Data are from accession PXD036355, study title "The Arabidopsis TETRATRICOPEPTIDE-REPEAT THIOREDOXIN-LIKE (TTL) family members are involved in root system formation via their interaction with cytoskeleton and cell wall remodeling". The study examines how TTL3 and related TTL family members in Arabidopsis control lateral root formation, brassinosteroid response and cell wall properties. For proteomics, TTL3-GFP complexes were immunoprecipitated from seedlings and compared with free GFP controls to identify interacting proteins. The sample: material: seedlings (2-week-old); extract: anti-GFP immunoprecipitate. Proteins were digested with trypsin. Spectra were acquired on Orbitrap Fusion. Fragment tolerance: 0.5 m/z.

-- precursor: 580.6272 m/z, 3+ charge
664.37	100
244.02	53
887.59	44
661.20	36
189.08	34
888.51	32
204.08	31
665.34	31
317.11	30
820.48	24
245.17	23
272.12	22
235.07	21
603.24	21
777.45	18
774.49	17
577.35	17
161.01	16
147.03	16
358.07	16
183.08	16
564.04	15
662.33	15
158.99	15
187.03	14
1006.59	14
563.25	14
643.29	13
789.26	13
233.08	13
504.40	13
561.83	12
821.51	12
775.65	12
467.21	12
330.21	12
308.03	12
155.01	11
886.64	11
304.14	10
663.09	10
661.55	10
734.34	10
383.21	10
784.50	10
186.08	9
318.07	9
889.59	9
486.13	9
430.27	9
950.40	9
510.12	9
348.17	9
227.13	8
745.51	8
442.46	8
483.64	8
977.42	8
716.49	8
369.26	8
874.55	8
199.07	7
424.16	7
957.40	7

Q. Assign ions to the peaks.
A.
  147.03 y1
  204.08 y2
  317.11 y3
  430.27 y4
  577.35 y5
  664.37 y6
  820.48 y8
  1006.59 y10
  189.08 b2
  383.21 b4
  603.24 b6
  734.34 b7
  977.42 b10
  186.08 y2-H2O
  187.03 y2-NH3
  874.55 y9-NH3
  161.01 a2
  665.34 y6 isotope
  821.51 y8 isotope

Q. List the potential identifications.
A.
#1 TSPPYGMDAGVSFILGK - near certain, 99%

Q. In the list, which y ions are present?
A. y1, y2, y3, y4, y5, y6, y8 and y10.

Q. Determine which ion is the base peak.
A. That's y6 at m/z 664.37, in other words the last 6 residues (SFILGK), charge 1+.